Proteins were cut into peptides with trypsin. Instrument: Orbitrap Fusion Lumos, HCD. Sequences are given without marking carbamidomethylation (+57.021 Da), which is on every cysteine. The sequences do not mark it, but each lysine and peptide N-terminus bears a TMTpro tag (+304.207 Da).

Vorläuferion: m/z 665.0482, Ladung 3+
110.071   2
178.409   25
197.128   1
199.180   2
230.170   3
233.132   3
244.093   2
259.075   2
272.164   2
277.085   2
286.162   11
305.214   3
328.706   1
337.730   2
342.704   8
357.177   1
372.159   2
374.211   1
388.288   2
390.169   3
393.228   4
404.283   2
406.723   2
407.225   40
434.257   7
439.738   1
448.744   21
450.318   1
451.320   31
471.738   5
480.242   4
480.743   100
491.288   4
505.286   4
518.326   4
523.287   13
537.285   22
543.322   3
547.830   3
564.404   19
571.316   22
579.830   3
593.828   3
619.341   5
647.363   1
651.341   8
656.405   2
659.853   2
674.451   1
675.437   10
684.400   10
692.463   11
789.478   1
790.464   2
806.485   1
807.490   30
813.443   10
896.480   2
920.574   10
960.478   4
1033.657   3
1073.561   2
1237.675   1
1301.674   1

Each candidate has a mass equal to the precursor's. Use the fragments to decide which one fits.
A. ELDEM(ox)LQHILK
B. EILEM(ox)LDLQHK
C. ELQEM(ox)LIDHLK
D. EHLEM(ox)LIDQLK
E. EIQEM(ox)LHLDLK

Chosen: D (EHLEM(ox)LIDQLK). Count the b and y ions that match: 3 for A, 3 for B, 3 for C, 20 for D and 3 for E.

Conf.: 0.99
Assigned peaks: imm. H (110.07), internal-DQ (244.09), internal-EM(ox)-H2O (259.08), internal-EM(ox) (277.09), b2++ (286.16), cleaved tag (305.21), b3++ (342.70), internal-IDQ (357.18), internal-LEM(ox)-H2O (372.16), internal-M(ox)LI (374.21), internal-LEM(ox) (390.17), b4++ (407.23), b1 (434.26), y1 (451.32), b5-H2O++ (471.74), b5++ (480.74), b6++ (537.29), a2 (543.32), y2 (564.40), b2 (571.32), b7++ (593.83), b8++ (651.34), a3 (656.41), y3-H2O (674.45), y3-NH3 (675.44), b3 (684.40), y3 (692.46), y4-H2O (789.48), y4-NH3 (790.46), y4 (807.49), b4 (813.44), b5-CH4SO (896.48), y5 (920.57), b5 (960.48), y6 (1033.66), b6 (1073.56), b8-CH4SO (1237.68), b8 (1301.67)